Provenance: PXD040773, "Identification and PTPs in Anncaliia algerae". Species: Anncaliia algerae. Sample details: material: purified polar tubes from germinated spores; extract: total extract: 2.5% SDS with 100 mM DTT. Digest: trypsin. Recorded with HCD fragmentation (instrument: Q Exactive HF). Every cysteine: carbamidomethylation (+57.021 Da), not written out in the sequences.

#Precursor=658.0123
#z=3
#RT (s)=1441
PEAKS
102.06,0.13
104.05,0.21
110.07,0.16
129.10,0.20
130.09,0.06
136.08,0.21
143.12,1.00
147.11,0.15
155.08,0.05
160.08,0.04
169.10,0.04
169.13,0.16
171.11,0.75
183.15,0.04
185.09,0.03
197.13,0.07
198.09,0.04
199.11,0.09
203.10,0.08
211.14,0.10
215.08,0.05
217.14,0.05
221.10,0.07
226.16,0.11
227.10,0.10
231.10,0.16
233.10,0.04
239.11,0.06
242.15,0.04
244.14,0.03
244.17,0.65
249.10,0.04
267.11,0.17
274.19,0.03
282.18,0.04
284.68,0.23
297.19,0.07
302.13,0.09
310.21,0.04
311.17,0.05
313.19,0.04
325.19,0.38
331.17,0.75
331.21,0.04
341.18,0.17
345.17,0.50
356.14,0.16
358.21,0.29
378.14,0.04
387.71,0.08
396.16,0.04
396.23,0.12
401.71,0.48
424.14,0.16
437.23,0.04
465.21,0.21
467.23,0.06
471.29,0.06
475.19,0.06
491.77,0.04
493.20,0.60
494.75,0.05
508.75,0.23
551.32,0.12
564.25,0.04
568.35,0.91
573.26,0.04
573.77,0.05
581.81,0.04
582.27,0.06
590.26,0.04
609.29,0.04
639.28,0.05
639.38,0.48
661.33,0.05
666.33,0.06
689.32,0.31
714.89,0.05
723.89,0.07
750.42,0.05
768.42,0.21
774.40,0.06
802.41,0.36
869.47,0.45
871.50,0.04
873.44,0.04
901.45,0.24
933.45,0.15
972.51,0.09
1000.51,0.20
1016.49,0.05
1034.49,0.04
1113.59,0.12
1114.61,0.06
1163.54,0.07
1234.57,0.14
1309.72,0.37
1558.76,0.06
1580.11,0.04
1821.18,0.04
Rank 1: VAPEEHPVLMTEAPLNPK (99%)
Elemental formula: C88H142N22O27S
Precursor error: +0.8 ppm
Bond coverage: 13 of 17
Protein's organism: Anncaliia algerae
Ions assigned: {"102.06": "E immonium", "104.05": "M immonium", "110.07": "H immonium", "129.10": "y1-H2O", "130.09": "y1-NH3", "143.12": "a2", "147.11": "y1", "169.10": "int(AP)", "169.13": "int(PV-CO)", "171.11": "b2", "183.15": "int(PL-CO)", "197.13": "int(PV)", "199.11": "int(PE-CO)", "203.10": "int(TE-CO)", "211.14": "int(PL)", "215.08": "int(MT-H2O)", "226.16": "y2-H2O", "227.10": "int(PE)", "231.10": "int(TE)", "233.10": "int(MT)", "239.11": "int(EH-CO)", "244.17": "y2", "249.10": "int(EH-H2O)", "267.11": "int(EH)", "282.18": "int(APL)", "284.68": "y5++", "302.13": "int(TEA)", "310.21": "int(PVL)", "325.19": "int(PLN)", "341.18": "y3-NH3", "356.14": "int(PEE)", "358.21": "y3", "396.23": "int(APLN)", "471.29": "y4", "493.20": "int(PEEH)", "551.32": "y5-NH3", "568.35": "y5", "639.38": "y6", "689.32": "int(PEEHPV)", "714.89": "y13-H2O++", "723.89": "y13++", "750.42": "y7-H2O", "768.42": "y7", "869.47": "y8", "901.45": "y16++", "972.51": "b9", "1000.51": "y9", "1113.59": "y10", "1309.72": "y12"}